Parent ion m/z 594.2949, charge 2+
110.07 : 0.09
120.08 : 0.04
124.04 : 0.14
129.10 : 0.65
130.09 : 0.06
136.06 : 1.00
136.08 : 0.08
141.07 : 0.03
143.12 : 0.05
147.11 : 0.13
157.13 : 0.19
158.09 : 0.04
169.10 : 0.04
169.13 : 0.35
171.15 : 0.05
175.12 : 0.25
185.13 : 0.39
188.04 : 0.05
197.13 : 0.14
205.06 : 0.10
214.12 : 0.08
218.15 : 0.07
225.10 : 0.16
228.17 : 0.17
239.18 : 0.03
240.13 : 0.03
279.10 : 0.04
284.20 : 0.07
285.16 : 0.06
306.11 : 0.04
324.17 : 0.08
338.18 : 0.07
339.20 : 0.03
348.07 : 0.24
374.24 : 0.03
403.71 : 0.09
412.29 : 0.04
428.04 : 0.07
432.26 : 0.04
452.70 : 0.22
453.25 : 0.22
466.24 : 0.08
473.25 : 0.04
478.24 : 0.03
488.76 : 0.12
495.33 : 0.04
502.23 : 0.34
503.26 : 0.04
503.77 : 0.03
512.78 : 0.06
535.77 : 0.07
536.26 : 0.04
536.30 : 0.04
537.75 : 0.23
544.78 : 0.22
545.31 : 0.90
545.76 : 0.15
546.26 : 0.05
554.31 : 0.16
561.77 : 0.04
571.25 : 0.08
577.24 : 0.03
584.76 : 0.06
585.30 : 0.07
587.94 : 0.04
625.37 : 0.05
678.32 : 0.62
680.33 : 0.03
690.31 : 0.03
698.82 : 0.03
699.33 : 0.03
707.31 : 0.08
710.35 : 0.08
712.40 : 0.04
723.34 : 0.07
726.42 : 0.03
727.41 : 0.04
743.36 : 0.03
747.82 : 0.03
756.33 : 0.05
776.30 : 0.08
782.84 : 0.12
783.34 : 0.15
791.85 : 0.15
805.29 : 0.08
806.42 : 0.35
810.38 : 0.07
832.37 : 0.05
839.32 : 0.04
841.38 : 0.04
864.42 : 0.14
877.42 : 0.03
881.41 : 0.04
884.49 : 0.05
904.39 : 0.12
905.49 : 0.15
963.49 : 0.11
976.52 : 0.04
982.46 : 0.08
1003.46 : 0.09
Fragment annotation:
545.31  parent-H3PO4++
678.32  y5-H3PO4
185.13  b2
806.42  y6-H3PO4
502.23  y7++
175.12  y1
537.75  y8++
452.70  y6++
453.25  y7-H3PO4++
157.13  a2
228.17  internal-VK
905.49  y7-H3PO4
488.76  y8-H3PO4++
904.39  y6
1003.46  y7
403.71  y6-H3PO4++
136.08  imm. Y
776.30  y5
466.24  y3
338.18  y2
284.20  b3
412.29  b4
495.33  b5-H3PO4
158.09  y1-NH3
976.52  y8-H3PO4
Putative peptide: LAVKT[Phospho]EQYR (prob. 0.99)
Matched intensity: 42%; Bonds covered: 7 of 8; Organism: Pseudomonas aeruginosa

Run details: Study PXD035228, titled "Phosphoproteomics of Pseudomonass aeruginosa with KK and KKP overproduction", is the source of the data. Species: Pseudomonas aeruginosa PAO1. Digestion enzyme: trypsin. Spectra from Q Exactive HF, fragmentation method HCD.